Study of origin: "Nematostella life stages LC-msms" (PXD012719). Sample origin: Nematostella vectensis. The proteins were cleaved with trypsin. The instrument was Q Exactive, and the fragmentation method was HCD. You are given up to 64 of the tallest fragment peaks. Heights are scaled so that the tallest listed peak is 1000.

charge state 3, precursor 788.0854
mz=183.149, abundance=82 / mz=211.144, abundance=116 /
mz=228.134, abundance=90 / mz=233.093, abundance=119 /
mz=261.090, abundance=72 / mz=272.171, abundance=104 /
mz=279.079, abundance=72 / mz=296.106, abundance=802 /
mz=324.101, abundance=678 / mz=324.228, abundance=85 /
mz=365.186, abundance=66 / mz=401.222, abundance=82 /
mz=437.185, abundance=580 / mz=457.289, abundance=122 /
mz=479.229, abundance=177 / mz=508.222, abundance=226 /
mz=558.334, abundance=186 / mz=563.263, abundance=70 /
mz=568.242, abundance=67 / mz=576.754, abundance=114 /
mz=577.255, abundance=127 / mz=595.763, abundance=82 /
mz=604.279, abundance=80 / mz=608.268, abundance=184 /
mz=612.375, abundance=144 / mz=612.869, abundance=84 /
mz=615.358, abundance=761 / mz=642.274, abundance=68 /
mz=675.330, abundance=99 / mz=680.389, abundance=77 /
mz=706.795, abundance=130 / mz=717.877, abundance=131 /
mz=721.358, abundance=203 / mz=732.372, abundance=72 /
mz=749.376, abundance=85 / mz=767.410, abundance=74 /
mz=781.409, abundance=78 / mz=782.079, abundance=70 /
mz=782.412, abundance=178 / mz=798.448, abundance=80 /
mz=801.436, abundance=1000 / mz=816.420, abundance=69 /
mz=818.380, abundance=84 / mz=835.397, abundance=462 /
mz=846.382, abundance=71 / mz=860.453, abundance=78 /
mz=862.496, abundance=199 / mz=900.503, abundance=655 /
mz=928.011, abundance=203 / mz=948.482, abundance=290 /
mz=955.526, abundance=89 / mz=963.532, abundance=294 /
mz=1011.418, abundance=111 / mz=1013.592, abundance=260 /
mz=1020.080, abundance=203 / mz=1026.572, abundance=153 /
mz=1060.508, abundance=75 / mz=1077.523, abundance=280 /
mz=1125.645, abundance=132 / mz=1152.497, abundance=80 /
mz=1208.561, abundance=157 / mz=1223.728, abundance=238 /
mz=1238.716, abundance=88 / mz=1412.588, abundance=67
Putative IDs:
* C(cam)YLAMKEDKPLIVWGTGKPR (confident, 99%)
PTMs: carbamidomethylation on C1
Elemental formula: C107H172N28O28S2
Monoisotopic mass: 2361.2337 Da
Share of listed intensity explained: 64%
Cleavages seen: 14 of 19
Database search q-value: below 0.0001
From protein: GDP-L-fucose synthase (NEMVEDRAFT_v1g124032, A7SMS4)
Protein positions: 205-224
Residues the ladder does not order: C1-Y2, E7-D8, P10-L11, G17-K18, P19-R20
Explained peaks:
int PL-28: 183.149
int PL: 211.144
y2: 272.171
a2: 296.106
b2: 324.101
int PLI: 324.228
y7^2+: 401.222
b3: 437.185
y4: 457.289
int YLAM: 479.229
b4: 508.222
y5: 558.334
y6: 615.358
b11^2+: 675.330
y18^3+: 680.389
b13^2+: 781.409
prec-18^3+: 782.079
prec-17^3+: 782.412
y14^2+: 798.448
y7: 801.436
y15^2+: 862.496
y8: 900.503
y16^2+: 928.011
y17^2+: 963.532
b8: 1011.418
y9: 1013.592
y18^2+: 1020.080
y11: 1223.728